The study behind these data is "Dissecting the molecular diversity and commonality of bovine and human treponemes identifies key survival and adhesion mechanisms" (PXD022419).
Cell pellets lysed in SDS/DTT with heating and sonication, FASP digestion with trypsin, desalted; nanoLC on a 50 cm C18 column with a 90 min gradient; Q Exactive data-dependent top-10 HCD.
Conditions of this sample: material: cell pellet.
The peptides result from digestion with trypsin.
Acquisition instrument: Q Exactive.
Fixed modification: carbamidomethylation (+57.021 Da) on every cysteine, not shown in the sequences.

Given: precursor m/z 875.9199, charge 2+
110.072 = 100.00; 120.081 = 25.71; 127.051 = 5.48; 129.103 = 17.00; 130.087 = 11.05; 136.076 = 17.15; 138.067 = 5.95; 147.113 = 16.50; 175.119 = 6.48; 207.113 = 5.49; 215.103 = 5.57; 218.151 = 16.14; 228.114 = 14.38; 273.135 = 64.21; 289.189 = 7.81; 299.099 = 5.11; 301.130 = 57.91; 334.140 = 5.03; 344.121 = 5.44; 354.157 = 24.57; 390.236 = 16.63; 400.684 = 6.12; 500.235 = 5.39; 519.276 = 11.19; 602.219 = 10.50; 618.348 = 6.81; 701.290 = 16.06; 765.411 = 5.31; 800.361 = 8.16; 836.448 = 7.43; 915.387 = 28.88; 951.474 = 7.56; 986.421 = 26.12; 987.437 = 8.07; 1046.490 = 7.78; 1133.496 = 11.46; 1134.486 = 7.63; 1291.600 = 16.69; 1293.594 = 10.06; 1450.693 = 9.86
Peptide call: HYADDVVDAFVETAAK
Match probability: 99%
Molecular formula: C78H115N19O27
Calculated mass: 1749.8210 Da
Error: +2.4 ppm
From protein: Oxaloacetate decarboxylase alpha chain (oadA, A0A0B7GW12)
Measured neutral mass: 1749.825 Da
Ion assignments: H immonium = 110.072, F immonium = 120.081, y1-H2O = 129.103, y1-NH3 = 130.087, Y immonium = 136.076, y1 = 147.113, internal-DV = 215.103, y2 = 218.151, a2 = 273.135, y3 = 289.189, b2 = 301.130, internal-DAF = 334.140, b3-H2O = 354.157, y4 = 390.236, y5 = 519.276, b5 = 602.219, y6 = 618.348, b6 = 701.290, y7 = 765.411, b7 = 800.361, y8 = 836.448, b8 = 915.387, y9 = 951.474, b9 = 986.421, b10 = 1133.496, y14 = 1450.693